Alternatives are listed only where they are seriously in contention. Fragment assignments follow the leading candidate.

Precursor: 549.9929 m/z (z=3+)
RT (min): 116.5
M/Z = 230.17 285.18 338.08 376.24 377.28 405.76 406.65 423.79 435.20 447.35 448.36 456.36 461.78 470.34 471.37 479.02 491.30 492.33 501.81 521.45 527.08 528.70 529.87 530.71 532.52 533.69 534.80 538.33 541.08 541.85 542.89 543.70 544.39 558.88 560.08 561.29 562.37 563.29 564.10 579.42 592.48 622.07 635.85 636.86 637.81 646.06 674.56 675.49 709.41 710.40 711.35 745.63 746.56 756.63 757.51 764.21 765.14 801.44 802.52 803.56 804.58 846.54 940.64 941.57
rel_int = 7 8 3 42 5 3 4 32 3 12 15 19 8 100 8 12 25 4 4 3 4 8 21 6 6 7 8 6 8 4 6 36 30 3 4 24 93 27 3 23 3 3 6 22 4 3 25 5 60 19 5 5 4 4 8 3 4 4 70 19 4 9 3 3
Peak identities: 376.24 y1 +K[TMT6plex] | 491.30 y2 +D | 562.37 y3 +A | 709.41 y4 +F | 846.54 y5 +H | 423.79 y5²⁺ | 448.36 b2 +[TMT6plex]-AF | 561.29 b3 +I | 802.52 b5 +IQ | 470.34 b6²⁺ +H | 579.42 b8²⁺ +FA | 636.86 b9²⁺ +D | 479.02 y6-H2O²⁺ | 674.56 y9²⁺ or b4 | 377.28 y1 isotope | 492.33 y2 isotope | 563.29 y3 isotope | 710.40 y4 isotope | 803.56 b5 isotope
Suggested sequence: [TMT6plex]-AFIIQHFADK[TMT6plex] - 99%
Modified residues: a TMT 6/10/11-plex tag on the N-terminus and a TMT 6/10/11-plex tag on K10
Formula: C73[13C]8H124N16[15N]2O18
Intensity explained: 66%
Bonds covered: 7 of 9
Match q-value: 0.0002
Species: Homo sapiens

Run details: The material is from Homo sapiens. enzyme=trypsin. Instrument: Orbitrap Fusion; fragmentation: CID. Fragments were measured at unit resolution, so match them within 0.5 m/z.